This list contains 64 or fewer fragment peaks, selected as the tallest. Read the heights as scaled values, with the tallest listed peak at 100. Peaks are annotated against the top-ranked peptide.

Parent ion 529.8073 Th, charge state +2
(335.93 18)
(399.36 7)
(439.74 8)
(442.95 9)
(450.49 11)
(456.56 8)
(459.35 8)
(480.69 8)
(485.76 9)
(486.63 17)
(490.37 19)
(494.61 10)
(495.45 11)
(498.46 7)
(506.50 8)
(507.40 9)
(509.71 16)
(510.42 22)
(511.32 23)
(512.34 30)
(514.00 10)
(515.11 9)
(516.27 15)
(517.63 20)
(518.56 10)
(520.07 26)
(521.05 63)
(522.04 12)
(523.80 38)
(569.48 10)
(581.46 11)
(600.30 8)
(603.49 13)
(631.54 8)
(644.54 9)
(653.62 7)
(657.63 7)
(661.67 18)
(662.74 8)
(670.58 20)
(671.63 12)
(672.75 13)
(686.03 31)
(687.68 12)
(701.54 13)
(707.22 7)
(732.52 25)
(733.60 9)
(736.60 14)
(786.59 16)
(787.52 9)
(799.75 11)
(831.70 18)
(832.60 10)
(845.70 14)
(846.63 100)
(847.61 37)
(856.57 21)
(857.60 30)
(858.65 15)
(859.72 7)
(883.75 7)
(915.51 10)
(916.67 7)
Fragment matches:
* 846.63 = y7
* 521.05 = precursor-18^2
* 847.61 = y7 iso1
* 732.52 = y6
* 670.58 = b6
* 490.37 = y4
* 603.49 = y5
* 569.48 = b5
* 733.60 = y6 iso1
* 653.62 = b6-17
Suggested sequence: LVNEITELK
ID confidence: 98%
Modified residues: none | Formula: C47H83N11O16 | Precursor error: -1.8 ppm | Matched intensity: 30% | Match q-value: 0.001 | Order taken from the database: L1-V2, E7-K9

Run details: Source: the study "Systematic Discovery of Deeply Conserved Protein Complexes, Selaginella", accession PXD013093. Source species: Selaginella moellendorffii. Experimental condition: run type: fraction series; material: green tissue; extract: native protein extract, size exclusion chromatography; fraction: SEC fraction 03. Digestion: trypsin. The mass spectrometer used for acquisition was Orbitrap Fusion Lumos. Low-resolution MS/MS; allow 0.5 m/z on fragment masses.